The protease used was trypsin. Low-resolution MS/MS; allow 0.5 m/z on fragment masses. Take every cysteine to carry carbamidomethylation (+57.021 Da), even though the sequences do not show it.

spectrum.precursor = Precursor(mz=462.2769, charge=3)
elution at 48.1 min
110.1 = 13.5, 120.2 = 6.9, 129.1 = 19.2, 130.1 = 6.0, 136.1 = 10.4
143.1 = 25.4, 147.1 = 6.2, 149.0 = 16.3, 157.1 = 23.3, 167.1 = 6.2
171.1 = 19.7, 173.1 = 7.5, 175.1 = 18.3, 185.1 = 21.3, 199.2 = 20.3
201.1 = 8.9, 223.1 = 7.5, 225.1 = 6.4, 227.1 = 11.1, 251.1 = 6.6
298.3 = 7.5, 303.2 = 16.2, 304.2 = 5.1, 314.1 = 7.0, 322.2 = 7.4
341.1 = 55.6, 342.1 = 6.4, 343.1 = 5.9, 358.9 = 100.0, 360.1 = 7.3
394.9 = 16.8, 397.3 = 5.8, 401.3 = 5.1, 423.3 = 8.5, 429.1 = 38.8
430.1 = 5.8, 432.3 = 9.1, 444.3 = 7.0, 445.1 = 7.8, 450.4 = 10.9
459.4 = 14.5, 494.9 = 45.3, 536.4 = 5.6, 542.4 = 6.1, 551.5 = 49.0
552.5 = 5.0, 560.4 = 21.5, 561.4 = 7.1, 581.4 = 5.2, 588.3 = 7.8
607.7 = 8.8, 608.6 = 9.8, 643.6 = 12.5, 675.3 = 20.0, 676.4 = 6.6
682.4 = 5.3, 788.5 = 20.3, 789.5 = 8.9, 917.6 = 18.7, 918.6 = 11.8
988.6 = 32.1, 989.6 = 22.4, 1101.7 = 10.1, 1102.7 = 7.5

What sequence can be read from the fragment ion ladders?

The precursor sits at m/z 462.2769 with charge 3+, so the neutral mass is 1383.809 Da.

y ions in order from the C-terminus, measured from water plus a proton (19.018):
y1 175.1: +156.1 = R
y2 303.2: +128.1 = K/Q
y3 432.3: +129.1 = E
y4 560.4: +128.1 = K/Q
y5 675.3: +114.9 = D
y6 788.5: +113.2 = L/I
y7 917.6: +129.1 = E
y8 988.6: +71.0 = A
y9 1101.7: +113.1 = L/I
What remains between the final y ion and the whole peptide (MH+)? 283.1 = a gap that fits P + W (order open)

b series read N-terminus first; origin at a proton (1.007):
b2 171.1: +170.1 = a gap that fits A + V, or G + L/I (order open)
b4 397.3: +226.2 = a gap that fits E + P, or L/I + L/I (order open)

Between the cleavages of b 171.1 and y 1101.7, by the precursor mass: 113.0 = L/I

What the steps support is <gap 170.1>LLAELD(K/Q)E(K/Q)R; they leave the rest open. L stands for leucine or isoleucine, which have the same mass.

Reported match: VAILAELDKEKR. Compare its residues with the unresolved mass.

VA accounts for the 170.1 gap (calc. 170.106).
Total: 1383.809 Da calculated, 1383.809 Da from the precursor.

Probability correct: 99%
Ion assignments: [(143.1, "a2"), (157.1, "y1-18"), (171.1, "b2"), (175.1, "y1"), (199.2, "b4^2"), (303.2, "y2"), (394.9, "y6^2"), (397.3, "b4"), (432.3, "y3"), (450.4, "y7-18^2 or b5-18"), (459.4, "y7^2"), (494.9, "y8^2"), (551.5, "y9^2"), (560.4, "y4"), (561.4, "y4 isotope"), (607.7, "y10^2"), (643.6, "y11^2"), (675.3, "y5"), (676.4, "y5 isotope"), (788.5, "y6"), (789.5, "y6 isotope"), (917.6, "y7"), (918.6, "y7 isotope"), (988.6, "y8"), (989.6, "y8 isotope"), (1101.7, "y9"), (1102.7, "y9 isotope")]